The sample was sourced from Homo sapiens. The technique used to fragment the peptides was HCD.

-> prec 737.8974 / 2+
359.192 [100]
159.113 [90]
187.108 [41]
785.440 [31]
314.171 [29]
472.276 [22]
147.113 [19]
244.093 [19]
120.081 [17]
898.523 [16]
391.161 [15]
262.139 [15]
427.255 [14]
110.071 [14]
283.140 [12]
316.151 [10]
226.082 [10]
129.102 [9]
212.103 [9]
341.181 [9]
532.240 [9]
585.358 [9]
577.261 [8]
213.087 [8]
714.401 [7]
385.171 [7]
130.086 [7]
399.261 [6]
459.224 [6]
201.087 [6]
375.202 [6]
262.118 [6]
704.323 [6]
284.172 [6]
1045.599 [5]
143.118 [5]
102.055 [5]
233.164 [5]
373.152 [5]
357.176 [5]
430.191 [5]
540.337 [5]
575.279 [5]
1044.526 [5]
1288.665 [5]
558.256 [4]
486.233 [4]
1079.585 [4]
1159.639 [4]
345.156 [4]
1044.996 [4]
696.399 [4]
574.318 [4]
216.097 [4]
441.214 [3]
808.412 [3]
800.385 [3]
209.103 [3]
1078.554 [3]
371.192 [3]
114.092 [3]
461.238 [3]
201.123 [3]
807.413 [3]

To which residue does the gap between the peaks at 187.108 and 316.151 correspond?
A difference of 129.043 is observed; it matches glutamate (E), residue mass 129.043.

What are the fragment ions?
y1 (147.113); y2 (262.139); y3 (359.192); y4 (472.276); y5 (585.358); y6 (714.401); y7 (785.440); y8 (898.523); y9 (1045.599); y10 (1159.639); b2 (187.108); b3 (316.151); b4 (430.191); b5 (577.261); y1-H2O (129.102); y1-NH3 (130.086); y3-H2O (341.181); y6-H2O (696.399); a2 (159.113); int AE (201.087); int PD (213.087); int EN-CO (216.097); int EN-H2O (226.082); int EN (244.093); int NF (262.118); int IAE (314.171); int ENF-H2O (373.152); int NFI (375.202); int ENF (391.161); int IAEL (427.255); int FIAE (461.238); Imm-E (102.055); Imm-F (120.081)

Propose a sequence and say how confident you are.
SVENFIAELLPDK [99%]

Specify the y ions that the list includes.
y1, y2, y3, y4, y5, y6, y7, y8, y9 and y10.

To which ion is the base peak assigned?
The signal at m/z 359.192 corresponds to y3, namely the last 3 residues (PDK), charge 1+.

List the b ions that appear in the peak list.
b2, b3, b4 and b5.